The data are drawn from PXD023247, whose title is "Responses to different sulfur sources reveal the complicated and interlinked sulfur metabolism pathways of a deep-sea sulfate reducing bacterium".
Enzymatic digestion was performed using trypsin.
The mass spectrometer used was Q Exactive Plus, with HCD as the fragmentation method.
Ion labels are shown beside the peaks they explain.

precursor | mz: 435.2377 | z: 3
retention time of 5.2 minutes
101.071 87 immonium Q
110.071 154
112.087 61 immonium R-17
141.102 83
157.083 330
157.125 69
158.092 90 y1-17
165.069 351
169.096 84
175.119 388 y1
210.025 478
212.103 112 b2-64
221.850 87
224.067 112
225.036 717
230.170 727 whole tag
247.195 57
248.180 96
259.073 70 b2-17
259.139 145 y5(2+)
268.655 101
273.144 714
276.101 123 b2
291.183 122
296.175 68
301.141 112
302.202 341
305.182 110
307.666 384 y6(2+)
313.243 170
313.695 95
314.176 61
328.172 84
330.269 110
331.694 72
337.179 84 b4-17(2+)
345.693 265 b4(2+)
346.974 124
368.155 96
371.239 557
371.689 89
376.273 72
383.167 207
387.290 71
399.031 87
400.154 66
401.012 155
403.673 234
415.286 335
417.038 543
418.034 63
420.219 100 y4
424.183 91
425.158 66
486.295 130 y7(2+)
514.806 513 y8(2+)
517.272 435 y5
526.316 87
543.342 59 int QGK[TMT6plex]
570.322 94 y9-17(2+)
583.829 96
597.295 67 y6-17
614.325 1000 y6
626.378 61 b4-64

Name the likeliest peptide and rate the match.
M[Oxidation]QGK[TMT6plex]PPSASR (99%)

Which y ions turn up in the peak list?
y1, y4, y5, y6, y7 and y8.

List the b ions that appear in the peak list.
b2 and b4.

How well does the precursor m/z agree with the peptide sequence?
Theory gives m/z 435.2378; the error is then -0.3 ppm.